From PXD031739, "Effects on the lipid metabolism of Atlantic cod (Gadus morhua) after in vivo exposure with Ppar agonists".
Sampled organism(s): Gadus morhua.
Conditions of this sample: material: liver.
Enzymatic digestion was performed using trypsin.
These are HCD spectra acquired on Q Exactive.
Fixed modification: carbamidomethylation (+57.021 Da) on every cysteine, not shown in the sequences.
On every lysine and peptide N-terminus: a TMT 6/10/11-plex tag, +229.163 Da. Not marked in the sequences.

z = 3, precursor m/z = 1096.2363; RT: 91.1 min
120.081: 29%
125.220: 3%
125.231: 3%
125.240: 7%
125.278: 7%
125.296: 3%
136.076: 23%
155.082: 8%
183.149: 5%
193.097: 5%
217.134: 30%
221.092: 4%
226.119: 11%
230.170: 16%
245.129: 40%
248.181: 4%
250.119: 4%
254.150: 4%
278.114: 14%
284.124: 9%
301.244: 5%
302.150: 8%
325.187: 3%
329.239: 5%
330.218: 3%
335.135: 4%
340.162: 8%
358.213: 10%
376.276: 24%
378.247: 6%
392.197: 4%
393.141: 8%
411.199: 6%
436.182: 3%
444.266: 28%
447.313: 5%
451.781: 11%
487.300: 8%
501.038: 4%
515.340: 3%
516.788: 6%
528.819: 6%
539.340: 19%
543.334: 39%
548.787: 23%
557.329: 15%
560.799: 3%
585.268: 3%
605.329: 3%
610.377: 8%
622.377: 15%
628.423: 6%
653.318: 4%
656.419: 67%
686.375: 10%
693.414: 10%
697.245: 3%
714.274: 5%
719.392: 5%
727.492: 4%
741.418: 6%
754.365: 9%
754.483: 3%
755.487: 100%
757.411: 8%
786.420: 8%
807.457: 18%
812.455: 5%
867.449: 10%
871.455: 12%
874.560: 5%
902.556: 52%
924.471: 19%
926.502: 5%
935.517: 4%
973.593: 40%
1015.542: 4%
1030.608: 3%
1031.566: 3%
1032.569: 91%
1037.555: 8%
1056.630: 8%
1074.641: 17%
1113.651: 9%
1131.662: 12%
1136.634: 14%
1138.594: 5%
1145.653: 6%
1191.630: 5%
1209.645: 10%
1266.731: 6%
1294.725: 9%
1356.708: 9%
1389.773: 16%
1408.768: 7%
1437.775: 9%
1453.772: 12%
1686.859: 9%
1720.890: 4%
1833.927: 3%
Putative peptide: VDVIVFATGYNYDFPFLPQNAM[Oxidation]YK
Confidence: almost certain
Other contenders: none found
Formula: C151[13C]8H230N30[15N]2O41S | Monoisotopic mass: 3285.6826 Da | Bond coverage: 21 of 23 | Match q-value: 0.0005 | Order not shown by the fragments: Y12-D13, P18-Q19
Peak identities:
ion	m/z
F immonium	120.08
Y immonium	136.08
internal GY-28	193.10
internal FP-28	217.13
internal GY	221.09
internal PQ	226.12
intact tag	230.17
internal FP	245.13
internal YN-28	250.12
internal YN	278.11
a1	301.24
b1	329.24
internal GYN	335.14
internal PQN	340.16
internal PFL	358.21
y1	376.28
internal FPF	392.20
internal NYD	393.14
internal PQNA	411.20
internal TGYN	436.18
b2	444.27
a3	515.34
y7-64(2+)	516.79
y2	539.34
b3	543.33
y7(2+)	548.79
y8(2+)	605.33
y3-64	622.38
a4	628.42
b4	656.42
y3	686.38
y4-64	693.41
a5	727.49
b5	755.49
y4	757.41
y5-64	807.46
y5	871.46
a6	874.56
b6	902.56
y6-64	935.52
b7	973.59
y7-64	1032.57
b8-18	1056.63
b8	1074.64
b9-18	1113.65
b9	1131.66
y8-64	1145.65
y8	1209.65
a10	1266.73
b10	1294.73
y9	1356.71
y10-64	1389.77
b11	1408.77
y10	1453.77
b13	1686.86
b14	1833.93